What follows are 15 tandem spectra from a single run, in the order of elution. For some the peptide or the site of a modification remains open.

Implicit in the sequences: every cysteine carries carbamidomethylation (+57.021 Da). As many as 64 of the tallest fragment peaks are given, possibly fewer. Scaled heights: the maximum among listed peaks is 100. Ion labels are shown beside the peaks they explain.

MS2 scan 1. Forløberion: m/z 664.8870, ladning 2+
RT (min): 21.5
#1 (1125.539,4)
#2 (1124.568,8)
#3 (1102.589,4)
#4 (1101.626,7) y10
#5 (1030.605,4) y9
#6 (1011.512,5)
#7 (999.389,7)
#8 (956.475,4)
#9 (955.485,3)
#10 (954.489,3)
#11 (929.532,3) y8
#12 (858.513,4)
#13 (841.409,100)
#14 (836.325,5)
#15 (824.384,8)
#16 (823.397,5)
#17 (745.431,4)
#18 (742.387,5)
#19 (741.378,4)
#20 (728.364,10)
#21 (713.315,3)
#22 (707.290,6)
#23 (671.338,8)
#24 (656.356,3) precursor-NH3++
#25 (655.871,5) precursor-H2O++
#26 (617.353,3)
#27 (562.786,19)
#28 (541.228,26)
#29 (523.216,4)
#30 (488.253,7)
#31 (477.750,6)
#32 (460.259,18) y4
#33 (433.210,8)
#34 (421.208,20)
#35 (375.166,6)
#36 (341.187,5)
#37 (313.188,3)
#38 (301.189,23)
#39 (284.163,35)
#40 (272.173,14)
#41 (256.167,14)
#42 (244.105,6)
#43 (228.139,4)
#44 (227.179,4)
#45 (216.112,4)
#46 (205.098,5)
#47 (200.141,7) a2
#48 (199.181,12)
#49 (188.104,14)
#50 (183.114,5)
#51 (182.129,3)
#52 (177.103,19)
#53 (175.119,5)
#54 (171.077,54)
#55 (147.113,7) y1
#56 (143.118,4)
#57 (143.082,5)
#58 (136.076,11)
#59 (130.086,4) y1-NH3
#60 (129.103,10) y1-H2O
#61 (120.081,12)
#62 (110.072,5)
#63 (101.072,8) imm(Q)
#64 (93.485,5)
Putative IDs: {"INATEVLKQQGK": "very likely"}
Mass error: +10.1 ppm
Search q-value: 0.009
Order not shown by the fragments: I1-N2, E5-K8, Q9-G11

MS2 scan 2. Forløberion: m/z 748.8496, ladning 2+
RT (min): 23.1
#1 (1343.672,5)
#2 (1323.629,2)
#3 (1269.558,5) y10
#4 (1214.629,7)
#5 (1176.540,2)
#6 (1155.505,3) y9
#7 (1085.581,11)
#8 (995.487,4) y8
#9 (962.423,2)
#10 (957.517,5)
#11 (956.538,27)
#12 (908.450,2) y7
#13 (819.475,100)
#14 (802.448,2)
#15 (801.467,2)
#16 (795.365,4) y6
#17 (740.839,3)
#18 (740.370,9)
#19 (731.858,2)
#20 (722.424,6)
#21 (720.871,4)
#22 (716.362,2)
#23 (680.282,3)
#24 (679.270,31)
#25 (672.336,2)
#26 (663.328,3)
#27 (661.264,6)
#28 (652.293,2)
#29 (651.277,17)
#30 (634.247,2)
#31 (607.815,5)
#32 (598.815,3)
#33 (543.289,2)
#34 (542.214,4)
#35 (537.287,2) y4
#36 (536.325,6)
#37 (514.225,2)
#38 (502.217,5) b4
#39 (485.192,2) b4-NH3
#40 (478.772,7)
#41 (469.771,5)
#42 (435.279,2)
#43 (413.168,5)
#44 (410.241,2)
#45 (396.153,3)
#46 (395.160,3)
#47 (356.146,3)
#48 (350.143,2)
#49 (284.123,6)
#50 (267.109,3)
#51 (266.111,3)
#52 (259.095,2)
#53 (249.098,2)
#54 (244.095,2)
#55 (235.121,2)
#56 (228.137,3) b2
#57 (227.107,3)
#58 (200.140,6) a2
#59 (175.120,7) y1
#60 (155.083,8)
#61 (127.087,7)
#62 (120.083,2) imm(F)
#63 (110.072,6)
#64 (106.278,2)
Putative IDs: {"NINCSIEESFQR": "very likely"}
Mass error: +8.1 ppm
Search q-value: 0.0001
Order not shown by the fragments: N1-I2, S9-Q11
Probably co-isolated: GPEEEHPSVTLFR [z=2] - b2 (155.083), b3 (284.123), b4 (413.168), y4 (536.325), b5 (542.214), b6 (679.270), y6 (722.424), y7 (819.475), y8 (956.538), b9 (962.423), y9 (1085.581), y10 (1214.629), b12 (1323.629), y11 (1343.672)

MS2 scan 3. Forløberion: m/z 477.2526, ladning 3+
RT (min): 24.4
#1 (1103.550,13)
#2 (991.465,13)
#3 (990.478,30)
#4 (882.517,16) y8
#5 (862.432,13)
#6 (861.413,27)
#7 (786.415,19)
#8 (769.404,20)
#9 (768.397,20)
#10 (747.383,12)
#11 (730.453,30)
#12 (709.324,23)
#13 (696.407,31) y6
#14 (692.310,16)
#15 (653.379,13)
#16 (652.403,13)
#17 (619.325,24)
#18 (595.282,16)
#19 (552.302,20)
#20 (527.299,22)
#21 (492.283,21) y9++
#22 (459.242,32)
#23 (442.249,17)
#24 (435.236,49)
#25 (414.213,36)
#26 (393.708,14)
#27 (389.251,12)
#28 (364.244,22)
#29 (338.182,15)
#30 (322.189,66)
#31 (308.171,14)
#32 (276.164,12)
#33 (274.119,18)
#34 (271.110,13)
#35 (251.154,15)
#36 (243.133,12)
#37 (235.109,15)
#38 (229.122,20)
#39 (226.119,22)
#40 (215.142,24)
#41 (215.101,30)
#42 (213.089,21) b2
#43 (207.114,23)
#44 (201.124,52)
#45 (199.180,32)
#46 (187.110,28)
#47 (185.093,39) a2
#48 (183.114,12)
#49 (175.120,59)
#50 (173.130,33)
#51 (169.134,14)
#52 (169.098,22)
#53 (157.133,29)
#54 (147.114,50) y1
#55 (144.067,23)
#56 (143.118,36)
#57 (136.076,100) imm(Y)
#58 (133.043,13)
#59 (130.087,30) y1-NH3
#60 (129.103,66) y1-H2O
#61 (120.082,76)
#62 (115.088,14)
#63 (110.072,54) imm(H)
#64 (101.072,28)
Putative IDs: {"DPYATSVGHLIEK": "very likely"}
Mass error: +7.7 ppm
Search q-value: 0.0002
Order not shown by the fragments: D1-P2, Y3-A4, S6-V7, G8-E12

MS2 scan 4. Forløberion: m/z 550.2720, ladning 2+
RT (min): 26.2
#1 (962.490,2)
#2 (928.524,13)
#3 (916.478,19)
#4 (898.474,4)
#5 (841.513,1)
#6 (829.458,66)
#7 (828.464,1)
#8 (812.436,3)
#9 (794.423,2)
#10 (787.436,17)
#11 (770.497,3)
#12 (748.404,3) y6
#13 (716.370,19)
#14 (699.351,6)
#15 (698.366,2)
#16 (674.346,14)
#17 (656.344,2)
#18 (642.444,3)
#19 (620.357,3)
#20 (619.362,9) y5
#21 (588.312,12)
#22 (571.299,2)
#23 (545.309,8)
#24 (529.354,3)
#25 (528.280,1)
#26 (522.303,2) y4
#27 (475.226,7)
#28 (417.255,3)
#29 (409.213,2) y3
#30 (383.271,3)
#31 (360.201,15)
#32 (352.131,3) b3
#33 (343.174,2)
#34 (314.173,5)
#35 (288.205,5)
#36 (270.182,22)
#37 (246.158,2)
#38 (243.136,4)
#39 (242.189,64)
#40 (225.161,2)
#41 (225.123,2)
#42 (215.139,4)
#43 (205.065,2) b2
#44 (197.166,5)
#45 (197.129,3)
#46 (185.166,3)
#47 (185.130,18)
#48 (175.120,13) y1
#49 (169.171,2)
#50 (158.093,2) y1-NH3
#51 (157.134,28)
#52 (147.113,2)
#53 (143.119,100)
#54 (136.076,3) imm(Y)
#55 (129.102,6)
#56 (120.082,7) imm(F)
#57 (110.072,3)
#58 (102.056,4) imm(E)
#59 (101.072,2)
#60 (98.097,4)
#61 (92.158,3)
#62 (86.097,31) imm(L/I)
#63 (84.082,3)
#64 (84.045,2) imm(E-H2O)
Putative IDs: {"M(+15.99)GFEPLAYR": "very likely"}
Mass error: +11.5 ppm
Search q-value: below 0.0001
Order not shown by the fragments: M1-G2, A7-Y8

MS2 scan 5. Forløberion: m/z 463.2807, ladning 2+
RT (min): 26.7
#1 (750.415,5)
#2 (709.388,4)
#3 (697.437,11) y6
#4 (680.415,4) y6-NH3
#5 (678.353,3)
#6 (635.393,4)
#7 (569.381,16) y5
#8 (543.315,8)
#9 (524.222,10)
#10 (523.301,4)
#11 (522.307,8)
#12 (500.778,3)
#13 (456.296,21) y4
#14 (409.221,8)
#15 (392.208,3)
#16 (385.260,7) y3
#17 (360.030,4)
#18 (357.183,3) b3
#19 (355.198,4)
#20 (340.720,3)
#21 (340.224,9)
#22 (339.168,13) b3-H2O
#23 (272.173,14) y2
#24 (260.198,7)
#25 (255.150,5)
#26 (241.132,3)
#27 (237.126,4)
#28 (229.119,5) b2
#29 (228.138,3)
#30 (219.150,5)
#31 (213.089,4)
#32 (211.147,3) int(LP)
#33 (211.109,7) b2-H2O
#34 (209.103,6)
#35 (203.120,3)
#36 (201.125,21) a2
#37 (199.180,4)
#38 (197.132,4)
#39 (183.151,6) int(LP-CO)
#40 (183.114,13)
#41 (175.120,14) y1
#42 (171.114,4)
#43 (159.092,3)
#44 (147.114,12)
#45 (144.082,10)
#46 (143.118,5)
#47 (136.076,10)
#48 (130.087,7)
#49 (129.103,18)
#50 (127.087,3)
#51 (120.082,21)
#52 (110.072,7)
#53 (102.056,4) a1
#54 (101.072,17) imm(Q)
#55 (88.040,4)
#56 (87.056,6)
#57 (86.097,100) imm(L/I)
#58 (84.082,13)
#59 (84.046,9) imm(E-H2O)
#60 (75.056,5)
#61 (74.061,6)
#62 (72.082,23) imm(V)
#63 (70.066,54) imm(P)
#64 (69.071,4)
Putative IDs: {"EVQLALPR": "near certain"}
Mass error: +8.2 ppm
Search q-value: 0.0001
Order not shown by the fragments: E1-V2
Probably co-isolated: AHSNNIDIISFR [z=3] - b2 (209.103), y3 (409.221), y4 (522.307), b5 (524.222), y5 (635.393), y6 (750.415)

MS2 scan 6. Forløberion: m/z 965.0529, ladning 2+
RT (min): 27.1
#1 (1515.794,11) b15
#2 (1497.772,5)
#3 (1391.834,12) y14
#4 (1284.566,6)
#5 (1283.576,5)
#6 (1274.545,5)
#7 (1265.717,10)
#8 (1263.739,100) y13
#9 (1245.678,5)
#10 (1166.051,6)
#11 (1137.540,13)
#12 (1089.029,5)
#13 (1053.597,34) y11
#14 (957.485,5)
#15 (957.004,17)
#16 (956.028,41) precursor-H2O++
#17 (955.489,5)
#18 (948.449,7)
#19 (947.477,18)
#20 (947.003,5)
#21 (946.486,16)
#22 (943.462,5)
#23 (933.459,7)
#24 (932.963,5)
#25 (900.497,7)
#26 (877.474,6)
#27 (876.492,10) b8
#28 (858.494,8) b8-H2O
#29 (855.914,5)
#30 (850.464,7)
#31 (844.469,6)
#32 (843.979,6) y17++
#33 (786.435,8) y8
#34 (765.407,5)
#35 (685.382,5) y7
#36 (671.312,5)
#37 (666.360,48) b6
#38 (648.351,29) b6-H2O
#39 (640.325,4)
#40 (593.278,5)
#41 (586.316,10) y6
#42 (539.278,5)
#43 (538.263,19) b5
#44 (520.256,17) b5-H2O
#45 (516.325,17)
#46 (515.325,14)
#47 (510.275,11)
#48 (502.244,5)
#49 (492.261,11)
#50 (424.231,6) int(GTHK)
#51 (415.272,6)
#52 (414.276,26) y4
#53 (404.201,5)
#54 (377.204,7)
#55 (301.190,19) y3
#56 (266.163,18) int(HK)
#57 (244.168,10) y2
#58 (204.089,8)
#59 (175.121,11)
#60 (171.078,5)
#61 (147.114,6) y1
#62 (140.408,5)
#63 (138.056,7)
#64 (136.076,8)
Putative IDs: {"EIGTHKPLPGITVGDIGPK": "near certain"}
Mass error: +9.4 ppm
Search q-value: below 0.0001
Order not shown by the fragments: E1-I2, G3-H5, P7-L8, P9-I11, G14-D15

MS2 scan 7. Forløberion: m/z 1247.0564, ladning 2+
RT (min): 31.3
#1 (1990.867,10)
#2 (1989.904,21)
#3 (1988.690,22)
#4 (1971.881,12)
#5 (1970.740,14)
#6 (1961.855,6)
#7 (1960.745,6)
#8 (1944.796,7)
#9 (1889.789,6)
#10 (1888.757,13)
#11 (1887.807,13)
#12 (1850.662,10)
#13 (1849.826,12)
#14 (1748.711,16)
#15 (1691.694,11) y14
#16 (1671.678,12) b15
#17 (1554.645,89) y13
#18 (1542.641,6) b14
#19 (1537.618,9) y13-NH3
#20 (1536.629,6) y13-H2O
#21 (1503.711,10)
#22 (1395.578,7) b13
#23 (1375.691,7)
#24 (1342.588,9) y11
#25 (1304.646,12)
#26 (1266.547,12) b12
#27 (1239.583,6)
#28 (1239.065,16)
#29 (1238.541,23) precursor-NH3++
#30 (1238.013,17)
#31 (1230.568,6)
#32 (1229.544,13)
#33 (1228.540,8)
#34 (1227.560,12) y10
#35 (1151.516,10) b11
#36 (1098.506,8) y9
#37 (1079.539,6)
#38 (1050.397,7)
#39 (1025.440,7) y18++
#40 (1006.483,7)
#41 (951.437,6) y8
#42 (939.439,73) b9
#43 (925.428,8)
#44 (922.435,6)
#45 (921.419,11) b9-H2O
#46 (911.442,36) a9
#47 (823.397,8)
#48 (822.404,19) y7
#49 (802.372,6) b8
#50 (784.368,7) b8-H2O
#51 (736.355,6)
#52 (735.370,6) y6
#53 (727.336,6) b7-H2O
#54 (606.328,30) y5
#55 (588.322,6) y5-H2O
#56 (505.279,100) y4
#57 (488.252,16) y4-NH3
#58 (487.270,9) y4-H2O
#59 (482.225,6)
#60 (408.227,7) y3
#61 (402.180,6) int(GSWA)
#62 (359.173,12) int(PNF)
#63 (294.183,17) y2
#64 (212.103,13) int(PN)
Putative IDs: {"LGSWAETGHPDDEFESETPNFK": "near certain"}
Mass error: +8.6 ppm
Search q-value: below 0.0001
Order not shown by the fragments: L1-W4, A5-G8, P10-D11, F21-K22

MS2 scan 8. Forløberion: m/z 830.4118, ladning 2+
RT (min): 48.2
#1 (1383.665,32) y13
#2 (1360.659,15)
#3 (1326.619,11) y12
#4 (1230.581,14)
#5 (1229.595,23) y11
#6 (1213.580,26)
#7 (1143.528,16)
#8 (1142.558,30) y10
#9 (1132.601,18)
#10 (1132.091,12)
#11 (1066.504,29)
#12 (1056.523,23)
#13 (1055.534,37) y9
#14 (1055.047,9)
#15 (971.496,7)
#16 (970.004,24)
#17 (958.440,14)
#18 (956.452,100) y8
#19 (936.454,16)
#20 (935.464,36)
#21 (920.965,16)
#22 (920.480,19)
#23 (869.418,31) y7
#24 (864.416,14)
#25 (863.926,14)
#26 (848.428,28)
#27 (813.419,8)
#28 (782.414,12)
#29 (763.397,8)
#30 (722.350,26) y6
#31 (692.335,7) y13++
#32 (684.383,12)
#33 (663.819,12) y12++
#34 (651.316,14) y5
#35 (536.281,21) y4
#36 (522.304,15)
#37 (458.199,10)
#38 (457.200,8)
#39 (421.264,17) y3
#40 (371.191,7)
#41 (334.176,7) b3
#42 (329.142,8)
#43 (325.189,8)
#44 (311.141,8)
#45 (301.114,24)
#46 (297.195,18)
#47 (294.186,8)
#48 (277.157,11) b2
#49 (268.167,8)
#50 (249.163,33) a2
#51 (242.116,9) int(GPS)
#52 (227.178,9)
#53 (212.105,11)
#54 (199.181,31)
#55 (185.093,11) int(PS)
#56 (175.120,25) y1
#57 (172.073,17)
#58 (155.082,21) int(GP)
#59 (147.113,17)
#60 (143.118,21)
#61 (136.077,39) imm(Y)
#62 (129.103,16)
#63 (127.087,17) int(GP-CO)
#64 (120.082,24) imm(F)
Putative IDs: {"LYGPSSVSFADDFVR": "near certain"}
Mass error: +9.0 ppm
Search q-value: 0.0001
Order not shown by the fragments: L1-Y2, F13-V14

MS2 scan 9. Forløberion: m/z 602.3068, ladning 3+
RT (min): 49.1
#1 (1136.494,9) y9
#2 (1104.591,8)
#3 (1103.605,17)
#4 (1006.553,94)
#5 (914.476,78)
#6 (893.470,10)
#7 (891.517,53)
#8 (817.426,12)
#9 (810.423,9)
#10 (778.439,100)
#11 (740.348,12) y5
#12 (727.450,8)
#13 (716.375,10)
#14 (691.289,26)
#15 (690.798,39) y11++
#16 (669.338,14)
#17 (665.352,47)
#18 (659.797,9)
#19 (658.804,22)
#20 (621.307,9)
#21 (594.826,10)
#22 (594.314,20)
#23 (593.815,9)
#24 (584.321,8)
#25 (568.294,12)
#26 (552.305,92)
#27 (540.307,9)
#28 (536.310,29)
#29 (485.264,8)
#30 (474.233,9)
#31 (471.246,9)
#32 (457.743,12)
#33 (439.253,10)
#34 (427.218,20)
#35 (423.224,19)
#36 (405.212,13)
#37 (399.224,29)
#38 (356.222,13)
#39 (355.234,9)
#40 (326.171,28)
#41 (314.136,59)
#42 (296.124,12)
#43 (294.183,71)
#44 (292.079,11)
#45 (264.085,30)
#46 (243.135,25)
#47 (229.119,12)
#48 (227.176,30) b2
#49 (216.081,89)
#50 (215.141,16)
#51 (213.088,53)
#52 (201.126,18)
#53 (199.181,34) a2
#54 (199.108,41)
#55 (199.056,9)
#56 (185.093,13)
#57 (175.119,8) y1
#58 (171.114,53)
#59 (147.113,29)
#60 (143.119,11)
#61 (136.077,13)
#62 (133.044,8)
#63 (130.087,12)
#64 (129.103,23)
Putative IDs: {"LLVVPM(+15.99)DGSHWFTMR": "very likely"}
Mass error: +10.3 ppm
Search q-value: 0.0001
Order not shown by the fragments: P5-M6, D7-H10, W11-M14

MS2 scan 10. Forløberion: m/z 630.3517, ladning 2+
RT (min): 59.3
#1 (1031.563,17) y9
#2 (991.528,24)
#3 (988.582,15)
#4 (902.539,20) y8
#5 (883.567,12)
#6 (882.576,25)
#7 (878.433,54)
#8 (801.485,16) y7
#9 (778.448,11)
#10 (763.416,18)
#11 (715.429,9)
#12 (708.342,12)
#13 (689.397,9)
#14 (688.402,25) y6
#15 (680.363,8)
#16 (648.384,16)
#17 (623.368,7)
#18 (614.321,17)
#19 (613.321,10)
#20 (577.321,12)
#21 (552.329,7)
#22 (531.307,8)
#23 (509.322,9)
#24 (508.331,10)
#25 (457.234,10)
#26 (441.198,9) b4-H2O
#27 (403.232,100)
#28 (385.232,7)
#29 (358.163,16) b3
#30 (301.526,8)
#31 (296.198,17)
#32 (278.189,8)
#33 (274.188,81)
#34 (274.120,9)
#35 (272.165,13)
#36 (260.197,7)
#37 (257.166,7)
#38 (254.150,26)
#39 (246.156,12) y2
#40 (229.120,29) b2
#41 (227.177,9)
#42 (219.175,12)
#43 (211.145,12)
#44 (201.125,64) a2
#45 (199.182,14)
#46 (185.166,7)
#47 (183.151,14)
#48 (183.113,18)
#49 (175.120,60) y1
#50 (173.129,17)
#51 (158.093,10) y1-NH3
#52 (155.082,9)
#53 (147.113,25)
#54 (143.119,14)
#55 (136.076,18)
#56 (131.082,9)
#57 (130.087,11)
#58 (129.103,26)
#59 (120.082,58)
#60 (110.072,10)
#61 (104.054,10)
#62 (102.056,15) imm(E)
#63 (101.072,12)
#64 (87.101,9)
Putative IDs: {"DIETLSELLAR": "near certain"}
Mass error: +9.5 ppm
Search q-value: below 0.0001
Order not shown by the fragments: D1-I2, S6-L9

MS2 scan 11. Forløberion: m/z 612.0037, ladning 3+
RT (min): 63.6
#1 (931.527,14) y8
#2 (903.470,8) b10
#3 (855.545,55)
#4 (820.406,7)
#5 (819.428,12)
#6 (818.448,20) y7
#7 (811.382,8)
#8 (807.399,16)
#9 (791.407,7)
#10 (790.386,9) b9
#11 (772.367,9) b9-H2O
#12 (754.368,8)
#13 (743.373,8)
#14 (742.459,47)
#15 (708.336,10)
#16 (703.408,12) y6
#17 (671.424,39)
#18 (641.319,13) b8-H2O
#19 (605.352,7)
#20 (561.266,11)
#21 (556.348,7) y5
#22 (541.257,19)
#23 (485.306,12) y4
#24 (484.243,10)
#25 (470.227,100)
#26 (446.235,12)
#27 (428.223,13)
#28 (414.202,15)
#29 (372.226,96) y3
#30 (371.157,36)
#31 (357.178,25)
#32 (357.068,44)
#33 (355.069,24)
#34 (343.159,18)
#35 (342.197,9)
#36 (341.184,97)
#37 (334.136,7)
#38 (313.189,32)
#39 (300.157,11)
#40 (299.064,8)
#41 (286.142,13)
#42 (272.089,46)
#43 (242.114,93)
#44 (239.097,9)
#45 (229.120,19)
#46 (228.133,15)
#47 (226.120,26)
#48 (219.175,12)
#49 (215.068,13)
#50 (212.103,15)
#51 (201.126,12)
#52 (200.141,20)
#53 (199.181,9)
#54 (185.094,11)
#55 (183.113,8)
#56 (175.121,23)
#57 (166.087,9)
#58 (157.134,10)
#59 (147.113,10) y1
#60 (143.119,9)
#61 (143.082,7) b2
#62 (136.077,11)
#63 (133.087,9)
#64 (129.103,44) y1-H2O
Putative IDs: {"AALSGGTTMIIDFAIPQK": "near certain"}
Mass error: +10.2 ppm
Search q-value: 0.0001
Order not shown by the fragments: L3-M9, P16-Q17

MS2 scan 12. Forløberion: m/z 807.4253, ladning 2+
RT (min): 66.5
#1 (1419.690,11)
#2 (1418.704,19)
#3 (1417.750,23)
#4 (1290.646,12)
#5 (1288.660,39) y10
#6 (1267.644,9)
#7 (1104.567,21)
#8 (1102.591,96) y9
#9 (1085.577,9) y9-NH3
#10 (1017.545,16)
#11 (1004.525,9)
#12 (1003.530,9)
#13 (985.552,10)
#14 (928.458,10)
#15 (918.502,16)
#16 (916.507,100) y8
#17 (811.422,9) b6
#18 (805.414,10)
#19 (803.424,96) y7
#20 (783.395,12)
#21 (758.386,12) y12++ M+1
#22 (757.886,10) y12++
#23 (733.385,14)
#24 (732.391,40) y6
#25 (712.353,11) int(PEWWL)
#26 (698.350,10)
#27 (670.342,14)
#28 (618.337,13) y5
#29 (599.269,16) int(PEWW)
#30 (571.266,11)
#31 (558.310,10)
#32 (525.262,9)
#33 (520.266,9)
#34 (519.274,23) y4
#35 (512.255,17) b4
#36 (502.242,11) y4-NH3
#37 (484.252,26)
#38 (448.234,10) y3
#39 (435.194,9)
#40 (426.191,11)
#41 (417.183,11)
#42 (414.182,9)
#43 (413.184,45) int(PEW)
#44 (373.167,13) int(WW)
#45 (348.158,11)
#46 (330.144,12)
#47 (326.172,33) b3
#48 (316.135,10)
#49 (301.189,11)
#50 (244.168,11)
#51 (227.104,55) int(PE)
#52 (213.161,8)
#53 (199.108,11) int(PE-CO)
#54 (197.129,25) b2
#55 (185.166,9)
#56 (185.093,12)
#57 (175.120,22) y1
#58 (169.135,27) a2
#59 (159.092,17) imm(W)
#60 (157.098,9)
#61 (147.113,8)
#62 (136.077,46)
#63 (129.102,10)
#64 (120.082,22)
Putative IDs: {"VPEWWLANVACLR": "near certain"}
Mass error: +10.9 ppm
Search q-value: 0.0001
Order not shown by the fragments: C11-L12

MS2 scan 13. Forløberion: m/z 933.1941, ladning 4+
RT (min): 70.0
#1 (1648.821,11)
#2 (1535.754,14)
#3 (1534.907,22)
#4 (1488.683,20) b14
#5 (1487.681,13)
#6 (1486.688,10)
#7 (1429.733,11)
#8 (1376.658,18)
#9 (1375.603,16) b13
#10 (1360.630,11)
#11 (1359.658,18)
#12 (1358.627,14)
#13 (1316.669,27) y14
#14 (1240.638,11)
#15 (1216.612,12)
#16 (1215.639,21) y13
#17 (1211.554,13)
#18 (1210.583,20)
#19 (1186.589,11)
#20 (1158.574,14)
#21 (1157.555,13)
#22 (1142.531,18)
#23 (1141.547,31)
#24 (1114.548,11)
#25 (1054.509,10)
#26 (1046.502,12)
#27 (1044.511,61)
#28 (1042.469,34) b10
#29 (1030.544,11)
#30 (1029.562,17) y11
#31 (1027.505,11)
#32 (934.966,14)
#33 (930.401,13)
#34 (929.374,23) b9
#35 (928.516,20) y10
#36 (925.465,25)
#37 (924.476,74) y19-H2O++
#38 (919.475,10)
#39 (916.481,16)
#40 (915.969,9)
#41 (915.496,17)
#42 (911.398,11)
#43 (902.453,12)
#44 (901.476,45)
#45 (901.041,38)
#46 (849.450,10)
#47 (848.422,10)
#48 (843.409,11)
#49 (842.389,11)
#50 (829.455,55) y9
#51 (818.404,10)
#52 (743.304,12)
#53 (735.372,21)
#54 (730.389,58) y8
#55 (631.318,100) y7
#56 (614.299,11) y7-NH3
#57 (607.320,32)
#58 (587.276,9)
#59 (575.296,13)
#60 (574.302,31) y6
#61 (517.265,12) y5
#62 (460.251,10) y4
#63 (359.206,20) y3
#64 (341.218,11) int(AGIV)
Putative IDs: {"LGEPEDCAGIVSFLCSEDASYITGETVVVGGGTPSR": "very likely"}
Mass error: +7.7 ppm
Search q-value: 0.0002
Order not shown by the fragments: L1-G9, V11-F13, C15-I22, G24-E25, P34-R36

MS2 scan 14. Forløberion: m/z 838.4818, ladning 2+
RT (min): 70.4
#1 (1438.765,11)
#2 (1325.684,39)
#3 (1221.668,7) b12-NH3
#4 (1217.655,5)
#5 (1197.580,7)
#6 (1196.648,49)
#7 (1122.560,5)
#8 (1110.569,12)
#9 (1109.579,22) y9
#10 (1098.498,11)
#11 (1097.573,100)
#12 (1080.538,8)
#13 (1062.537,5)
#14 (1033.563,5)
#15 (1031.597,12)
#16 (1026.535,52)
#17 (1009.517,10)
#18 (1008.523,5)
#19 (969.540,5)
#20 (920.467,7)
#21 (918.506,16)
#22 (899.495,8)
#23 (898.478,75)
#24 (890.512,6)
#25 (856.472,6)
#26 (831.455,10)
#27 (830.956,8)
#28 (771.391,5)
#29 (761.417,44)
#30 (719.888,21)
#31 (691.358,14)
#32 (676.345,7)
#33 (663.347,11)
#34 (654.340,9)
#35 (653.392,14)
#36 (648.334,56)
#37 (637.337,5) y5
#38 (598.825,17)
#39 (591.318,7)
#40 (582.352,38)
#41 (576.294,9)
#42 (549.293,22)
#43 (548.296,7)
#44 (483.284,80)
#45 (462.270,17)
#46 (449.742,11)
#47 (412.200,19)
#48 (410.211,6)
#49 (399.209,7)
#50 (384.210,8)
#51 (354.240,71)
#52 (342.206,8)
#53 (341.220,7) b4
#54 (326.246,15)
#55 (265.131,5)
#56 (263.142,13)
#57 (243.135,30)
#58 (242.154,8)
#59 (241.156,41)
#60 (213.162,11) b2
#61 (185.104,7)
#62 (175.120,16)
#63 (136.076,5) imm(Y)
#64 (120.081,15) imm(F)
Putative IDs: {"VLGALLPFLDAQYQK": "likely"}

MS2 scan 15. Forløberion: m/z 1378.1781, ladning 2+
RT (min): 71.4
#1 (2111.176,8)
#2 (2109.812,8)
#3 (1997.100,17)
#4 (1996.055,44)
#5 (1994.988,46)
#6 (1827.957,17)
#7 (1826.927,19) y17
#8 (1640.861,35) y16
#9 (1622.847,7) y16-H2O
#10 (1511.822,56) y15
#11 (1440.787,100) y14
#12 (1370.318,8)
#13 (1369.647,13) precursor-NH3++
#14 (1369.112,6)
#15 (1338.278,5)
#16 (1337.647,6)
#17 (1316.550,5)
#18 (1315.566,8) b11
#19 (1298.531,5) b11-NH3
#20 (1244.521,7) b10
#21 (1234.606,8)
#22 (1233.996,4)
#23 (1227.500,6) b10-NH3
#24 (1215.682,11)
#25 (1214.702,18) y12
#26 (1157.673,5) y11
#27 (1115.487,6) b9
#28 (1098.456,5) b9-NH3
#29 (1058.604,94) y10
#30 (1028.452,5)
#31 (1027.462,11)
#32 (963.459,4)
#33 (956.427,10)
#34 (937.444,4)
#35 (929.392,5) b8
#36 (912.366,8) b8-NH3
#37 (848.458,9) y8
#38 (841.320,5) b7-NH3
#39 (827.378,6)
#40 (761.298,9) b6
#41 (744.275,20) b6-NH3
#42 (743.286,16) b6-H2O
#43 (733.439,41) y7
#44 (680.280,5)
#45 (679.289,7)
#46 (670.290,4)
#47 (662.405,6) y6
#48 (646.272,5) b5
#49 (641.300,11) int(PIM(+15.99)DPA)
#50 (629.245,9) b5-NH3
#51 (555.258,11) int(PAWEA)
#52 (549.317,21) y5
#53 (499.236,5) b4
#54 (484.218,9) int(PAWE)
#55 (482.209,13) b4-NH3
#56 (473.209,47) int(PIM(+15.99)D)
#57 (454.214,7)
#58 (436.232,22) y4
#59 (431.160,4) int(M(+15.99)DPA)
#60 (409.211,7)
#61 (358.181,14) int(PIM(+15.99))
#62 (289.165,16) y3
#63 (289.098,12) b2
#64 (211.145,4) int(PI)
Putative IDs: {"QCPIM(+15.99)DPAWEAPEGVPIDAIIFGGR": "near certain"}
Mass error: +9.8 ppm
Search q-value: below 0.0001
Order not shown by the fragments: Q1-C2, P3-I4, P7-A8, P12-E13, P16-I17, G23-R25

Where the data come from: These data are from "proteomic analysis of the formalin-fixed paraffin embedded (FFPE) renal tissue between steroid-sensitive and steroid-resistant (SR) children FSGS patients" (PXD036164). The sample was taken from Homo sapiens. Recorded for this sample: material: kidney biopsy, formalin-fixed paraffin-embedded; clinical group: focal segmental glomerulosclerosis (children). Protease: trypsin. MS2 spectra: HCD, acquired on Q Exactive HF.